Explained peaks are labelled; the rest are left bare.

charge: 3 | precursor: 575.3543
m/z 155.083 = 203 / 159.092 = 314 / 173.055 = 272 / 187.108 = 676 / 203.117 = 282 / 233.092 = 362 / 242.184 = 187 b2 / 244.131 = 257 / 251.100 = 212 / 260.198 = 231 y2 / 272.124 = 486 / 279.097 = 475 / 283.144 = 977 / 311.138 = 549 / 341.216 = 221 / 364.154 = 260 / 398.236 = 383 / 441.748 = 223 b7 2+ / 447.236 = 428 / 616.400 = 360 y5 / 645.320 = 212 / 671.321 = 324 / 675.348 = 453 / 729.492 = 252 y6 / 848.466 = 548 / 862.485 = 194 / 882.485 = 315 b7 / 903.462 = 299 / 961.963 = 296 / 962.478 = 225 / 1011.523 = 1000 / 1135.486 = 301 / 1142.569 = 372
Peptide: KLHFQVELLLDKLK
Match probability: 90%
Elemental formula: C82H138N20O20
Monoisotopic mass: 1723.0396 Da
Mass error: +0.8 ppm
Explained intensity: 13%
Cleavages seen: 5 of 13
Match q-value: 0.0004
Species: Mus musculus
Order taken from the database: K1-L2, H3-E7, L10-K12, L13-K14
Looks chimeric with: DGVYFMYEALHGPPK, charge 3, m/z 575.28; its peaks: 173.055 -> b2; 272.124 -> b3; 848.466 -> y8; 1011.523 -> y9; 1142.569 -> y10

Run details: Organism: Mus musculus. The digest was prepared with trypsin. Fragmentation was carried out by HCD, with Orbitrap Exploris 480 as the instrument.